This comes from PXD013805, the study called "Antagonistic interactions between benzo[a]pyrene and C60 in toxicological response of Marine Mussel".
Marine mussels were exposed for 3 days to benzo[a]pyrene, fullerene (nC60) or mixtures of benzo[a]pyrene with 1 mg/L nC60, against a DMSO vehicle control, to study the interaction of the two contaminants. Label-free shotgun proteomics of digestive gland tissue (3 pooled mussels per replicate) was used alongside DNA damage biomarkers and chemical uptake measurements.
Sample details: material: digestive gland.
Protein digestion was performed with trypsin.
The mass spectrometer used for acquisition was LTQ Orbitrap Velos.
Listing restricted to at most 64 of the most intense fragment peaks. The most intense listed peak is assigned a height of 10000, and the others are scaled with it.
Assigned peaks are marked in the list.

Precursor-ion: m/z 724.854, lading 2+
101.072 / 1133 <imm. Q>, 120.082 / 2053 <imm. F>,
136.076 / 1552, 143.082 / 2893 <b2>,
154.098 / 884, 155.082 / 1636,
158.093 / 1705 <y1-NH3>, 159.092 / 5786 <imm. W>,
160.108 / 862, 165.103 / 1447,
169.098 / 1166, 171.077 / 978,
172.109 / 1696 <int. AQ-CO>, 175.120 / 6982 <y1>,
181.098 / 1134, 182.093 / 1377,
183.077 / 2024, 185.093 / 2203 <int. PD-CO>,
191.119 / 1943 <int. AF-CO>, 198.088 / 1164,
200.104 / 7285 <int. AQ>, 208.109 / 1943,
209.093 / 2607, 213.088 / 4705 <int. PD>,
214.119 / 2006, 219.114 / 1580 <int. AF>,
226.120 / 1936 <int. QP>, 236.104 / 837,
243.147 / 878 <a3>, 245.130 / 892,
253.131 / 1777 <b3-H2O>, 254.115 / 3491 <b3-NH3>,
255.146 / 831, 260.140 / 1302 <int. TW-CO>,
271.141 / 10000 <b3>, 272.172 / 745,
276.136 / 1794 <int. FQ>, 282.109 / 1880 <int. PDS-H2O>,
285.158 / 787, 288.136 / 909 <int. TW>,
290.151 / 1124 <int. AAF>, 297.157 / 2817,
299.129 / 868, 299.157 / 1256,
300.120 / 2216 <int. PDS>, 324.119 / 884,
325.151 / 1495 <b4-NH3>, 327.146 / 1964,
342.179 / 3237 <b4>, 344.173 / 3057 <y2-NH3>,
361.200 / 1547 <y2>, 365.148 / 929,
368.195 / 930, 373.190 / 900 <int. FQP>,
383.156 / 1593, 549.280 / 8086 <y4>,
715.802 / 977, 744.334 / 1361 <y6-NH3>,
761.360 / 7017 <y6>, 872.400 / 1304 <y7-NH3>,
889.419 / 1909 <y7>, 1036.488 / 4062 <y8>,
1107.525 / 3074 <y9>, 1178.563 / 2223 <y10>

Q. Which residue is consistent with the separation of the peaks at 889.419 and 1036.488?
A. For a gap of 147.069, the match is phenylalanine (F), with residue mass 147.068.

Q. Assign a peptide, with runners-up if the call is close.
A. AAQAAFQPDSTWR
Chance of being right: 0.99
Could also be: n/a

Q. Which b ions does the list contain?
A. b2, b3 and b4.

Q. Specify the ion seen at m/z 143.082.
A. Identity of m/z 143.082: b2 - the first 2 residues (AA), charge 1+.

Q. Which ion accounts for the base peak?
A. m/z: 271.141 | Ion: b3 | Description: the first 3 residues (AAQ), charge 1+

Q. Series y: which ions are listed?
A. y1, y2, y4, y6, y7, y8, y9 and y10.